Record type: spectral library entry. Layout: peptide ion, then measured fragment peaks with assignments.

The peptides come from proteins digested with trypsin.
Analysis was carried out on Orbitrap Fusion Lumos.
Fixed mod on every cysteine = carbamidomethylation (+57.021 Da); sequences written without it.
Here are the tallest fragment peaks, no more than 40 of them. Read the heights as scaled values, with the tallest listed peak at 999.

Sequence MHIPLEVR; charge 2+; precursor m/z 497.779
[104.052,17] (M immonium)
[110.071,55] (H immonium)
[120.081,29]
[129.102,13]
[136.075,21]
[158.092,18] (y1-NH3)
[165.101,25]
[166.061,66]
[174.054,12]
[175.119,138] (y1)
[183.148,22] (IP-CO internal)
[187.143,17]
[196.090,27]
[199.180,16]
[209.102,15]
[211.143,73] (IP internal)
[221.103,18]
[223.155,67] (HI-CO internal)
[241.111,68] (a2)
[251.150,51] (HI internal)
[252.079,127]
[269.106,779] (b2)
[271.176,47]
[274.101,14]
[274.187,164] (y2)
[324.227,16] (IPL internal)
[340.187,38] (PLE internal)
[364.178,21] (b3-H2O)
[366.143,13]
[382.190,291] (b3)
[439.253,12] (PLEV internal)
[481.316,27]
[595.353,16] (y5-H2O)
[596.342,40] (y5-NH3)
[613.365,999] (y5)
[637.341,15]
[665.340,20]
[726.449,367] (y6)
[768.386,37]
[863.507,62] (y7)
Confidence: confident

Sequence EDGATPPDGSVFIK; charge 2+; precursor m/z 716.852
[101.071,60]
[120.081,58] (F immonium)
[147.113,48] (y1)
[227.066,84] (b2-H2O)
[233.165,64]
[244.092,42] (DGA internal)
[283.140,48]
[284.087,102] (b3-H2O)
[302.098,82] (b3)
[309.119,62]
[327.129,116]
[345.140,43] (DGAT internal)
[355.124,57] (b4-H2O)
[387.166,85]
[407.264,41] (y3)
[420.202,83]
[438.157,46]
[456.169,92] (b5-H2O)
[519.271,71]
[553.263,65] (PPDGSV internal)
[618.340,46]
[650.387,72] (y6)
[700.330,114]
[747.363,96]
[765.417,42] (y7)
[813.414,105]
[831.424,40]
[833.431,45]
[862.465,267] (y8)
[890.450,147]
[941.505,61] (y9-H2O)
[957.498,400]
[959.518,999] (y9)
[1018.507,44]
[1028.534,111]
[1060.567,82] (y10)
[1075.526,125]
[1119.567,42]
[1155.560,63]
[1172.582,427]
Confidence: confident

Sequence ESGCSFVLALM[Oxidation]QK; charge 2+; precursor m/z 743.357
[133.043,294] (C(cam) immonium)
[147.113,109] (y1)
[157.061,113]
[171.076,108]
[181.061,248]
[189.086,129] (a2)
[199.071,198] (b2-H2O)
[210.087,140]
[218.059,119] (GC internal)
[232.140,600]
[256.092,98] (b3-H2O)
[257.159,107] (y2-H2O)
[258.145,185] (y2-NH3)
[273.119,392]
[275.171,213] (y2)
[284.196,147] (VLA internal)
[325.114,130]
[334.175,99] (SFV internal)
[358.208,239] (y3-CH4SO)
[388.124,115]
[394.134,367]
[412.144,248]
[416.120,253] (b4-H2O)
[422.205,675] (y3)
[447.185,99]
[471.292,181] (y4-CH4SO)
[485.142,195]
[503.157,98] (b5-H2O)
[535.290,472] (y4)
[542.330,373] (y5-CH4SO)
[606.326,844] (y5)
[632.213,221]
[655.412,645] (y6-CH4SO)
[719.410,999] (y6)
[754.481,409] (y7-CH4SO)
[818.478,627] (y7)
[901.549,261] (y8-CH4SO)
[965.542,307] (y8)
[988.582,419] (y9-CH4SO)
[1052.580,370] (y9)
Confidence: confident

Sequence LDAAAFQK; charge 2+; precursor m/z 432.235
[129.102,240] (y1-H2O)
[130.086,93] (y1-NH3)
[136.075,78]
[147.113,236] (y1)
[159.113,256]
[171.113,86]
[175.119,279]
[183.113,148]
[183.149,104]
[187.108,135]
[201.123,223] (a2)
[217.081,102]
[229.118,197] (b2)
[258.105,70]
[258.145,70] (y2-NH3)
[260.196,147]
[275.171,80] (y2)
[288.156,68]
[304.113,97]
[310.176,106]
[327.687,137]
[329.145,86] (DAAA internal)
[347.228,283]
[399.189,123]
[422.240,107] (y3)
[460.314,91]
[468.208,69]
[486.215,76]
[493.274,91] (y4)
[510.255,83]
[547.346,264]
[564.314,97] (y5)
[635.351,201] (y6)
[654.365,131]
[658.375,78]
[676.386,320]
[745.409,93]
[750.375,153] (y7)
[751.391,183]
[763.418,999]
Confidence: confident